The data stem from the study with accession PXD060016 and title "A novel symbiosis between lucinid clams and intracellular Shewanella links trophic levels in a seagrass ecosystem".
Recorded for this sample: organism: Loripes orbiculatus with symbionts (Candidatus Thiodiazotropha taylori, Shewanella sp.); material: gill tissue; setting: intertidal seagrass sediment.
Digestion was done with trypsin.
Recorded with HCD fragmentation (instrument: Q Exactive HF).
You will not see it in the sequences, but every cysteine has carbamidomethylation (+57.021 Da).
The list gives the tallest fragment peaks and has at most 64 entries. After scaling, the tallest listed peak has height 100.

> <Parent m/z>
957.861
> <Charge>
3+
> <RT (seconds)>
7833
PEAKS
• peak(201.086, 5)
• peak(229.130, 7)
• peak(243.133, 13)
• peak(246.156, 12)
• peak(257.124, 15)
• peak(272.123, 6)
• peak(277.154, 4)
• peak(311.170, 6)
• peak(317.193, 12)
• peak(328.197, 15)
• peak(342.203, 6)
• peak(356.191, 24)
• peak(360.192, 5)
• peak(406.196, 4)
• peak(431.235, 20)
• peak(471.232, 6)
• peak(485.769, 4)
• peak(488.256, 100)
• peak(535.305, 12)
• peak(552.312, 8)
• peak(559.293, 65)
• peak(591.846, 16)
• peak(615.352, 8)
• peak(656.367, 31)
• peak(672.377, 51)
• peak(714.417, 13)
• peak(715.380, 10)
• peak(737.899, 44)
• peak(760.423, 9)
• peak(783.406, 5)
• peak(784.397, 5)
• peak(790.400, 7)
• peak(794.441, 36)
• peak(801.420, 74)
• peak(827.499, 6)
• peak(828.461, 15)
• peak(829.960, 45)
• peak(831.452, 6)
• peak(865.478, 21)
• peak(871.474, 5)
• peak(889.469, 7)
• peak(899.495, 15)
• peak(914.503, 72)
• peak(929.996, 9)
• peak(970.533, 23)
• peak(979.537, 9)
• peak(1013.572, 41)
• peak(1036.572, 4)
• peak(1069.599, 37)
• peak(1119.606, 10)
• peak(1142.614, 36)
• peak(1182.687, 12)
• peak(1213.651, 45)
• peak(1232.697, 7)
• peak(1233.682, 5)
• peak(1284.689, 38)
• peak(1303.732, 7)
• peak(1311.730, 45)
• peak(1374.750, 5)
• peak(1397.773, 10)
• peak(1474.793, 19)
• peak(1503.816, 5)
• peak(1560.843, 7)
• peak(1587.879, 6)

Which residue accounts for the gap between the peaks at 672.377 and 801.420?
gap=129.043; residue=glutamate (E); residue mass=129.043

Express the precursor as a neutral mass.
2870.561 Da, found by subtracting 1.00728 from the m/z and multiplying the difference by 3.

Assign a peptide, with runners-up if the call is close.
VGAGAPVYLAAVLEYLAAEVLELAGNAAR
How sure: confident, 99%

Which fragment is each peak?
int. AE at 201.086, y2-NH3 at 229.130, int. LE at 243.133, y2 at 246.156, int. NAA at 257.124, int. AAE at 272.123, int. YL at 277.154, y3 at 317.193, a5 at 328.197, int. VLE at 342.203, b5 at 356.191, int. PVY at 360.192, int. LEY at 406.196, y4 at 431.235, y5-NH3 at 471.232, y5 at 488.256, b7 at 552.312, y6 at 559.293, int. PVYLAA at 615.352, y7 at 672.377, b8 at 715.380, y8-H2O at 783.406, y8-NH3 at 784.397, y8 at 801.420, b9 at 828.461, b10 at 899.495, y9 at 914.503, b11 at 970.533, y10 at 1013.572, b12 at 1069.599, y11 at 1142.614, b13 at 1182.687, y12 at 1213.651, y13 at 1284.689, b14 at 1311.730, y14 at 1397.773, b15 at 1474.793, y15 at 1560.843, b16 at 1587.879

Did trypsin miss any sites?
None.

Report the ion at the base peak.
Peak m/z 488.256 -> y5: the last 5 residues (GNAAR), charge 1+.

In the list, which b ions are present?
b5, b7, b8, b9, b10, b11, b12, b13, b14, b15 and b16.

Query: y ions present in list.
y2, y3, y4, y5, y6, y7, y8, y9, y10, y11, y12, y13, y14 and y15.